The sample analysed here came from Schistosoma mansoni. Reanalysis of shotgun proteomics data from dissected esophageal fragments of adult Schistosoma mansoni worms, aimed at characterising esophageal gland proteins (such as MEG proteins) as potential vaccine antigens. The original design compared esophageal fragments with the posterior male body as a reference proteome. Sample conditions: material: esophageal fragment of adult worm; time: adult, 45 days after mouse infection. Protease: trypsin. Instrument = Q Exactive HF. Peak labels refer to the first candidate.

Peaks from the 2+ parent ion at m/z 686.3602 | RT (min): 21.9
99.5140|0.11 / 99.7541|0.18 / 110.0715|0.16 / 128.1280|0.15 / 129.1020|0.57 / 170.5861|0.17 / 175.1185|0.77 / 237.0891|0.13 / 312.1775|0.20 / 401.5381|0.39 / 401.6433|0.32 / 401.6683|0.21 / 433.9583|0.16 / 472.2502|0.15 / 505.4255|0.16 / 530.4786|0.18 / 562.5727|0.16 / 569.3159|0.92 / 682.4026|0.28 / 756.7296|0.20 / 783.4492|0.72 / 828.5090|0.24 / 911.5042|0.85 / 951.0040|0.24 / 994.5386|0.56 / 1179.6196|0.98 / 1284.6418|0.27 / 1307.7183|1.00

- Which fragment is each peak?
  m/z 175.12: y(1)
m/z 312.18: y(2)
m/z 569.32: y(5)
m/z 682.40: y(6)
m/z 783.45: y(7)
m/z 911.50: y(8)
m/z 994.54: y(9)-CH4SO
m/z 1179.62: y(12)-CH4SO
m/z 110.07: immonium H

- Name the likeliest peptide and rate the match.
  KGGAM(ox)QTISAVHR (confident)

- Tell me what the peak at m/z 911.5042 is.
  The signal at m/z 911.5042 is annotated y(8): the last 8 residues (QTISAVHR), charge 1+.

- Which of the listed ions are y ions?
  y1, y2, y5, y6, y7 and y8.